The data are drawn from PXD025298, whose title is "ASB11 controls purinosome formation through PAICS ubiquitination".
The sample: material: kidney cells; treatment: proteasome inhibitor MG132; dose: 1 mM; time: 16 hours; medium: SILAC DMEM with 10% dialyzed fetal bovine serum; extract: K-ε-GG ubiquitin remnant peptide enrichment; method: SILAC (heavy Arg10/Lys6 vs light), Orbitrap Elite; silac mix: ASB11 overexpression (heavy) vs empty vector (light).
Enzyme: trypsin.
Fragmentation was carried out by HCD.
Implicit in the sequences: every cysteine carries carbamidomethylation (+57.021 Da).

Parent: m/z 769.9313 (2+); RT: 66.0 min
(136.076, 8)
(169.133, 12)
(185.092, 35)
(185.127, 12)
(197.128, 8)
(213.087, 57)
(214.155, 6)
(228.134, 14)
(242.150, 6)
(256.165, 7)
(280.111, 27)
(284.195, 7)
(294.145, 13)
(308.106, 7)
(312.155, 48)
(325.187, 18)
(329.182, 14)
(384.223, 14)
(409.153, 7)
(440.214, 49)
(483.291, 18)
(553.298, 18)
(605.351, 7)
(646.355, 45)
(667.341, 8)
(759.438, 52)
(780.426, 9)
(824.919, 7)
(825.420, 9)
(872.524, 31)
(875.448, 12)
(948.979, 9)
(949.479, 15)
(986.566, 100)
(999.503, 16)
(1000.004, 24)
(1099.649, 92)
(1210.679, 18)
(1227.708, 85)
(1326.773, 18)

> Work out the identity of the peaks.
y(1) +R(+10) = 185.127; y(2) +A = 256.165; y(3) +Q = 384.223; y(4) +V = 483.291; y(5) +Y = 646.355; y(6) +L = 759.438; y(7) +L = 872.524; y(8) +N = 986.566; y(9) +L = 1099.649; y(10) +Q = 1227.708; y(11) +V = 1326.773; b(2) +DP = 213.087; b(3) +V = 312.155; b(4) +Q = 440.214; b(5) +L = 553.298; b(6) +N = 667.341; b(7) +L = 780.426; y(10)-NH3 = 1210.679; b(3)-H2O = 294.145; a(2) = 185.092; internal PV-CO = 169.133; internal PV = 197.128; internal QL-CO = 214.155; internal VQ = 228.134; internal QL = 242.150; internal PVQ = 325.187; imm Y = 136.076

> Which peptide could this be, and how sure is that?
DPVQLNLLYVQAR(+10)
Estimated confidence: 0.99